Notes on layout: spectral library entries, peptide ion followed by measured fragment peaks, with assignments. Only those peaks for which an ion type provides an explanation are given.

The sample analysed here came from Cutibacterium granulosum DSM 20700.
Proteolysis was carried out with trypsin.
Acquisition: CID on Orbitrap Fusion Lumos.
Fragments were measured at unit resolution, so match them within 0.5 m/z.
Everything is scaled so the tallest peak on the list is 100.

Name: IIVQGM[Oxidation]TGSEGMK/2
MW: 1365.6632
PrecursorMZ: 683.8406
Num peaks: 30
199.18 14 a2
227.21 33 b2
326.25 17 b3
335.19 10 y3
355.24 5 y7(2+)
454.29 13 b4
464.24 8 y4
512.27 7 y10-H2O(2+)
521.35 19 y10(2+)
551.24 5 y5
570.90 100 y11(2+)
608.36 17 y6
609.38 6 y6 13C
627.55 9 y12(2+)
658.37 12 b6
675.07 34 precursor-H2O(2+)
709.37 19 y7
710.42 8 y7 13C
759.47 5 b7
856.47 14 y8
913.42 98 y9
914.40 25 y9 13C
1024.37 9 y10-NH3
1032.54 5 b10
1041.53 54 y10
1042.58 28 y10 13C
1140.53 57 y11
1141.63 22 y11 13C
1220.65 12 b12
1221.72 10 b12 13C
Confidence: confident

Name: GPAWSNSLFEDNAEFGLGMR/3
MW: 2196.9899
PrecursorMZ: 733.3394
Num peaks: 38
306.20 10 y2
363.21 65 y3
364.11 16 y3 13C
412.24 30 b4
413.14 8 b4 13C
476.27 14 y4
533.30 88 y5
534.28 24 y5 13C
613.31 6 b6
620.04 8 y11(2+)
663.39 12 y6-NH3
680.42 100 y6
681.42 38 y6 13C
693.48 13 y12(2+)
695.55 70 b13(2+)
700.31 6 b7
760.02 20 b14(2+)
784.54 9 y14-H2O(2+)
793.56 9 y14(2+)
795.40 9 b8-H2O
796.38 18 b8-NH3
809.51 67 y7
810.48 17 y7 13C
813.45 21 b8
814.50 8 b8 13C
833.52 15 b15(2+)
861.81 12 b16(2+)
880.47 19 y8
918.48 14 b17(2+)
946.99 8 b18(2+)
960.51 21 b9
961.45 10 b9 13C
1012.79 10 b19(2+)
1013.51 6 y18-H2O(2+)
1089.54 17 b10
1090.61 9 b10 13C
1109.54 6 y10
1518.73 8 b14
Confidence: confident